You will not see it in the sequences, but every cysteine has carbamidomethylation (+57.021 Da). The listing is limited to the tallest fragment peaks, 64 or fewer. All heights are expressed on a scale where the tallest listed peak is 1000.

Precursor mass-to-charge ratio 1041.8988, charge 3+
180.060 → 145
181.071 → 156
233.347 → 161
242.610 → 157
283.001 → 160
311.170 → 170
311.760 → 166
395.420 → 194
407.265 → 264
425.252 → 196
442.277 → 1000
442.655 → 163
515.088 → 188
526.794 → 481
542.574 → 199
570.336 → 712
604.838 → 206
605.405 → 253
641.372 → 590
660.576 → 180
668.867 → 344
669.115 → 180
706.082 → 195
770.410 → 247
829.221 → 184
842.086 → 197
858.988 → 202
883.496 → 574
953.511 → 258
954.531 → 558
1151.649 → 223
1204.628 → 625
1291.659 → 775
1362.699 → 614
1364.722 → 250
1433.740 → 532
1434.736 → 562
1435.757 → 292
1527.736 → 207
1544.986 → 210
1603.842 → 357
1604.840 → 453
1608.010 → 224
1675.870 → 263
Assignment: MASEKPPVIVVGAGLAGLAASYSALEAGAPAVR, secure, 99%
Mods: none
Elemental formula: C139H231N37O42S
Monoisotopic mass: 3122.6798 Da
Intensity explained: 69%
Cleavages seen: 16 of 32
Neutral mass: 3122.675 Da
Order not fixed by the main ion series: M1-I9, A13-G14, L15-A16, G17-L18, Y22-S23, G28-A29, P30-R33
Fragment ions:
- 407.265: int. PPVI
- 425.252: y4-NH3
- 442.277: y4
- 526.794: b10 2+
- 570.336: y6
- 604.838: b12 2+
- 605.405: int. PPVIVV
- 641.372: y7
- 668.867: b14 2+
- 770.410: y8
- 883.496: y9
- 953.511: b9
- 954.531: y10
- 1151.649: b11
- 1204.628: y12
- 1291.659: y13
- 1362.699: y14
- 1433.740: y15
- 1434.736: y15 iso1
- 1603.842: y17
- 1604.840: y17 iso1

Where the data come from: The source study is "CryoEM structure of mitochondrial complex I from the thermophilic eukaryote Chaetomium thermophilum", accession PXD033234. Biological source: Thermochaetoides thermophila. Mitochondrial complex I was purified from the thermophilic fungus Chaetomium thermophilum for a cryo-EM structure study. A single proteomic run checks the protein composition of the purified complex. Sample conditions: material: purified mitochondrial complex I. Digestion: trypsin. The instrument in this experiment was Orbitrap Fusion Lumos; ions were fragmented by HCD.